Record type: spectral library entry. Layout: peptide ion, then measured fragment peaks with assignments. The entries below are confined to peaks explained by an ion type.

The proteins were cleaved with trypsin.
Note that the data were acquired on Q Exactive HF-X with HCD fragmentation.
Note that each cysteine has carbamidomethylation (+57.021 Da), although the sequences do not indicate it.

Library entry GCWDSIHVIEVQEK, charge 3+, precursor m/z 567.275
129.102[100.00] (y(1)-H2O+)
130.086[51.20] (y(1)-NH3+)
147.112[80.26] (y(1)+)
159.091[39.73] (imm. W)
190.064[18.60] (a(2)+)
218.059[32.04] (b(2)+)
258.144[17.18] (y(2)-H2O+)
276.156[17.27] (y(2)+)
491.267[27.48] (y(8)++)
591.334[16.01] (y(10)++)
632.323[11.51] (y(5)+)
648.843[25.93] (y(11)++)
733.357[19.16] (y(12)-NH3++)
741.879[32.82] (y(12)++)
745.418[30.11] (y(6)+)
844.479[17.66] (y(7)+)
981.521[17.12] (y(8)+)
Confidence: 99%

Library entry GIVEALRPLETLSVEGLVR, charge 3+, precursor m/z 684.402
143.118[52.15] (a(2)+)
171.112[30.00] (b(2)+)
175.119[20.26] (y(1)+)
201.123[15.83] (internal-LS)
211.144[9.38] (internal-PL)
229.118[20.53] (internal-VE)
270.180[17.96] (b(3)+)
274.187[9.78] (y(2)+)
300.156[9.10] (internal-VEA)
399.225[6.77] (b(4)+)
444.292[42.33] (y(4)+)
573.334[44.70] (y(5)+)
672.402[25.12] (y(6)+)
734.917[12.36] (y(13)++)
739.446[18.18] (b(7)+)
759.436[80.47] (y(7)+)
791.468[27.83] (y(14)++)
817.984[7.09] (y(15)-H2O++)
826.988[56.25] (y(15)++)
872.516[14.82] (y(8)+)
882.502[21.61] (y(16)-H2O++)
891.508[100.00] (y(16)++)
941.045[81.74] (y(17)++)
973.559[11.95] (y(9)+)
1078.618[10.50] (b(10)+)
1161.652[7.21] (b(11)-H2O+)
1179.667[18.26] (b(11)+)
1292.755[5.32] (b(12)+)
1312.734[13.71] (y(12)+)
Confidence: 99%

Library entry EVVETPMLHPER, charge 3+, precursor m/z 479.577
102.055[17.76] (a(1)+)
104.053[100.00] (imm. M)
110.071[33.82] (imm. H)
175.118[34.60] (y(1)+)
201.123[82.73] (a(2)+)
211.108[27.01] (b(2)-H2O+)
229.119[30.72] (b(2)+)
401.215[29.16] (y(3)+)
440.227[58.44] (y(7)++)
490.751[14.06] (y(8)++)
538.276[24.90] (y(4)+)
546.274[17.34] (y(9)-H2O++)
633.352[17.48] (y(5)-H2O+)
651.350[17.27] (y(5)+)
879.447[18.57] (y(7)+)
Confidence: 99%